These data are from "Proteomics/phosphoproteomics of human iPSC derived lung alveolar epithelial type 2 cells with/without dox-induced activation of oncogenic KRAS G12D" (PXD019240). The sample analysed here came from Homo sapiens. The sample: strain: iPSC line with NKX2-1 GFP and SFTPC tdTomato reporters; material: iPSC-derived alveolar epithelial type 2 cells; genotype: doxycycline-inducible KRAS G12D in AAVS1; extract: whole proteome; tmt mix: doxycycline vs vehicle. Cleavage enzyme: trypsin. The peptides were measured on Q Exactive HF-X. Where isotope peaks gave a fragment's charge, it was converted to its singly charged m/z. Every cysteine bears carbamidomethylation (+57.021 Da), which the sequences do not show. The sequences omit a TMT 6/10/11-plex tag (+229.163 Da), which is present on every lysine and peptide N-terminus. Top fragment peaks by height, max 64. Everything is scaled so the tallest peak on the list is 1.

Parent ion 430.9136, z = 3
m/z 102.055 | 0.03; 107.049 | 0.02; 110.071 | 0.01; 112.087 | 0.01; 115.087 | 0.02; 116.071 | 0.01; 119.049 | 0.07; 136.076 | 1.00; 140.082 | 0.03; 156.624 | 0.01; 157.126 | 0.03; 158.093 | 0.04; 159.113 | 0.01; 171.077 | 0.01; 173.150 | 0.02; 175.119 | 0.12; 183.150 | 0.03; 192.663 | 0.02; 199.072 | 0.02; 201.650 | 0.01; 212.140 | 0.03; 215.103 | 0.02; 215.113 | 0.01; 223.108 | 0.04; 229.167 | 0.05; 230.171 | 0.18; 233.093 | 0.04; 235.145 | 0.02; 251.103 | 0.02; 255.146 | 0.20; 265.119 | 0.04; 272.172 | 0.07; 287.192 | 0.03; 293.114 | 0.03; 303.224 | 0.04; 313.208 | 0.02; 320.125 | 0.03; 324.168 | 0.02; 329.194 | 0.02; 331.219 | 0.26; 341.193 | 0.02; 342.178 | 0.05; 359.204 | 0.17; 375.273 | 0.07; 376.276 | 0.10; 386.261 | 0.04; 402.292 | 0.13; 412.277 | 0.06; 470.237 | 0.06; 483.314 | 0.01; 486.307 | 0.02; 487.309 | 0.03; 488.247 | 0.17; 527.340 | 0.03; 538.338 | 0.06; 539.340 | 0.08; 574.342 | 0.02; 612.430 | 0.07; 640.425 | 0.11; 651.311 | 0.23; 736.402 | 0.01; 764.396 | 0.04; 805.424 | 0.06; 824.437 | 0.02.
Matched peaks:
ion	m/z
imm Y	136.076
b1	331.219
y5	651.311
y2-NH3	255.146
intact tag	230.171
y3	359.204
y4	488.247
a2	402.292
y1	175.119
b4	640.425
y2	272.172
a4	612.430
b2-H2O	412.277
y4-H2O	470.237
y3-NH3	342.178
a1	303.224
y6	764.396
int. YE-CO	265.119
y1-NH3	158.093
imm E	102.055
b3	527.340
int. YE	293.114
y3-H2O	341.193
imm R-NH3	112.087
Candidate: TVPLYESPR, secure, 99%
Modified residues: only the fixed ones
Molecular formula: C56[13C]4H96N13[15N]O17
Error: +0.6 ppm
Backbone bonds with an ion: 7 of 8
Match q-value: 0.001
Organism: Homo sapiens
Precursor neutral mass: 1289.719 Da